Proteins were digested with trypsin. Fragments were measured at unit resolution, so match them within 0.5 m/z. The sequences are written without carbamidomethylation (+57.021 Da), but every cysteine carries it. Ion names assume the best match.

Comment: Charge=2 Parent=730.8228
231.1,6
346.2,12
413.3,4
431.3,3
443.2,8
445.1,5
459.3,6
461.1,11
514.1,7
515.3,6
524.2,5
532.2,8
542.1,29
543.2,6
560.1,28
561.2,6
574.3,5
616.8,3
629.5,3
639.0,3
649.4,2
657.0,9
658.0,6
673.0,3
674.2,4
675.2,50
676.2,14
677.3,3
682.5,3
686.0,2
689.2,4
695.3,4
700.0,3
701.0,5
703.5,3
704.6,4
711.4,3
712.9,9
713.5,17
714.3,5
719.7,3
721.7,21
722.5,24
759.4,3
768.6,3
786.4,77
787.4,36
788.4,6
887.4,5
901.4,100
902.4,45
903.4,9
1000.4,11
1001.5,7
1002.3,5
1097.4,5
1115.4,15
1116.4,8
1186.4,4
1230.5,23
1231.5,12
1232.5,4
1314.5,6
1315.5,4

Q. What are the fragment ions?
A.
| m/z | ion |
|---|---|
| 459.3 | y4 |
| 574.3 | y5 +D |
| 689.2 | y6 +D |
| 786.4 | y7 +P |
| 901.4 | y8 +D |
| 1000.4 | y9 +V |
| 1230.5 | y11 +DD |
| 231.1 | b2 +TE |
| 461.1 | b4 +DD |
| 560.1 | b5 +V |
| 675.2 | b6 +D |
| 887.4 | b8 +PD |
| 1002.3 | b9 +D |
| 1186.4 | b11 +IA |
| 1314.5 | b12 +Q |
| 443.2 | b4-H2O |
| 542.1 | b5-H2O |
| 1097.4 | b10-H2O |
| 532.2 | a5 |
| 346.2 | y3 or b3 |
| 1115.4 | b10 or y10 |
| 721.7 | precursor-H2O++ |
| 561.2 | b5 M+1 |
| 676.2 | b6 M+1 |
| 787.4 | y7 M+1 |
| 902.4 | y8 M+1 |
| 1001.5 | y9 M+1 |
| 1231.5 | y11 M+1 |
| 1315.5 | b12 M+1 |

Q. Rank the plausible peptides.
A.
* TEDDVDPDDIAQK (99%)

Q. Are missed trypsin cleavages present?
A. No missed cleavages.

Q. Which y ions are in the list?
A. y4, y5, y6, y7, y8, y9 and y11.